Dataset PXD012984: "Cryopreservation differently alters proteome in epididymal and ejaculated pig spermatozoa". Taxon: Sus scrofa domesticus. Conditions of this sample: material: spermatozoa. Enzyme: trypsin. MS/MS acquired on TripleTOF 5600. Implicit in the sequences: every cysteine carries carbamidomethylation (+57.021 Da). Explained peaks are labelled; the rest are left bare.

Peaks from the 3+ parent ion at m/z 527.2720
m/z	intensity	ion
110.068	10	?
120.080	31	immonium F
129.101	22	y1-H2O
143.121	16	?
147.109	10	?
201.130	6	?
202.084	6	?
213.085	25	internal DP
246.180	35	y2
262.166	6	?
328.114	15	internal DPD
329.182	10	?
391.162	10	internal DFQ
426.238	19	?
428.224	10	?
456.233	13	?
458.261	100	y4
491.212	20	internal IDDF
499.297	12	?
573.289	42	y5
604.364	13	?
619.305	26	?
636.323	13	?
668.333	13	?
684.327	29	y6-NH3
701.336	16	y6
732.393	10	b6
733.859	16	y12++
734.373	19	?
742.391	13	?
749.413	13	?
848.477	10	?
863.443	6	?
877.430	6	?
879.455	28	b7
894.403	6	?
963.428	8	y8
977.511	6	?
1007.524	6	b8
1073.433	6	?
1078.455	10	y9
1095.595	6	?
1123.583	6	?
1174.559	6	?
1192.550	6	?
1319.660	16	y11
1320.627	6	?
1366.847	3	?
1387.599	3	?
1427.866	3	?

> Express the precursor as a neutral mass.
1578.794 Da = 3 × (m/z − 1.00728).

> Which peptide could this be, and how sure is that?
LFKIDDFQDPDVK
Est. probability: 99%

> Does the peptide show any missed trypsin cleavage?
1 left uncut: after K3.